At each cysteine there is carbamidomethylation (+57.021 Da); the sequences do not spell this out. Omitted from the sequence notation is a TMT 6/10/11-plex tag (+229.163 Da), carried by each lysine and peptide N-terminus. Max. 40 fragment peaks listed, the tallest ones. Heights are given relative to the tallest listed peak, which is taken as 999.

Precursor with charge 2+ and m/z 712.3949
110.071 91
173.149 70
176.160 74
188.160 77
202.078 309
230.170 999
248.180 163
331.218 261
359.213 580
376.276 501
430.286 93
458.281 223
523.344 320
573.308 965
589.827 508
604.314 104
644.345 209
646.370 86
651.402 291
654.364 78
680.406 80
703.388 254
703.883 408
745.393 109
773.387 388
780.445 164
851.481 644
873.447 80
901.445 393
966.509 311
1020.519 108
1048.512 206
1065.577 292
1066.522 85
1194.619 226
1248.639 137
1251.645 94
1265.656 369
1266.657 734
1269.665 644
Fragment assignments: 230.170: whole tag; 331.218: a1; 359.213: b1; 376.276: y1; 430.286: a2; 458.281: b2; 523.344: y2; 573.308: b3; 644.345: b4; 651.402: y3; 703.388: p-H2O++; 703.883: p-NH3++; 745.393: a5; 773.387: b5; 780.445: y4; 851.481: y5; 873.447: a6; 901.445: b6; 966.509: y6; 1020.519: a7; 1048.512: b7; 1065.577: y7
Putative peptide: EVN[Deamidated]AEQFK (very high, 99%)
Mods: deamidation on N3 | Elemental formula: C58[13C]8H104N12[15N]2O20 | Monoisotopic mass: 1422.7760 Da | Precursor mass error: -0.6 ppm | Bonds covered: 7 of 7 | Protein: Probable transcriptional regulatory protein EU348_11985 (EU348_11985, A0A411DNE0) | Stretches of unproven order: none

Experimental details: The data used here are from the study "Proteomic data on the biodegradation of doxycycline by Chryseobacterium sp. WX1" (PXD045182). Sample species: Chryseobacterium sp. P567. Experimental condition: strain: WX1; material: cells; time: 24 h; medium: doxycycline degradation medium. Enzyme used for proteolysis: trypsin. Mass spectrometer Orbitrap Exploris 480, fragmentation HCD.